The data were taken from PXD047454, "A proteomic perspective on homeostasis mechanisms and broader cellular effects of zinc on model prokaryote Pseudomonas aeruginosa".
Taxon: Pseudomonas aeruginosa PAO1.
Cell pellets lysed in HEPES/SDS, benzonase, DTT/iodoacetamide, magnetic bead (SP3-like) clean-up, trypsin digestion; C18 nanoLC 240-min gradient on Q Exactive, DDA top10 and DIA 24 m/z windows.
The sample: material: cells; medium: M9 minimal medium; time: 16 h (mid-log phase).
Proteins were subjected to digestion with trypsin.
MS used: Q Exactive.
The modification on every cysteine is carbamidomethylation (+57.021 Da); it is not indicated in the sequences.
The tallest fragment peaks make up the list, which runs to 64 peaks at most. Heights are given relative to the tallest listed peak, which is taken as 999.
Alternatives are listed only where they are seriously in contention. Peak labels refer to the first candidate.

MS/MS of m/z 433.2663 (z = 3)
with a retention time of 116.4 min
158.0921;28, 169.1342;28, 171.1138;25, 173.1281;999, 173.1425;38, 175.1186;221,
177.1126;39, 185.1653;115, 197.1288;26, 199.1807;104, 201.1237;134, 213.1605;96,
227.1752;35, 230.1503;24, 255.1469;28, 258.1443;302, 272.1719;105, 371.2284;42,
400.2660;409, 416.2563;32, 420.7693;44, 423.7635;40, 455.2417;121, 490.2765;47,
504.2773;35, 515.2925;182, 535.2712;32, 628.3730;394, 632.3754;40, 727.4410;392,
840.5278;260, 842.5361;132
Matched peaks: [(175.1186, "y1 +R"), (272.1719, "y2 +P"), (400.2660, "y3 +K"), (515.2925, "y4 +D"), (628.3730, "y5 +L"), (727.4410, "y6 +V"), (840.5278, "y7 +L"), (420.7693, "y7(2+)"), (201.1237, "b2 +SI"), (158.0921, "y1-17"), (255.1469, "y2-17"), (173.1281, "a2"), (171.1138, "internal GI"), (185.1653, "internal LV-28"), (199.1807, "internal IL-28"), (213.1605, "internal LV"), (227.1752, "internal IL"), (258.1443, "internal ISG"), (371.2284, "internal ISGI")]
Sequence: SISGILVLDKPR
Confidence: 0.99
Modifications: none
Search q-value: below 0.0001
Species: Pseudomonas aeruginosa
Precursor neutral mass: 1296.777 Da
Residues the ladder does not order: S1-I2, S3-I5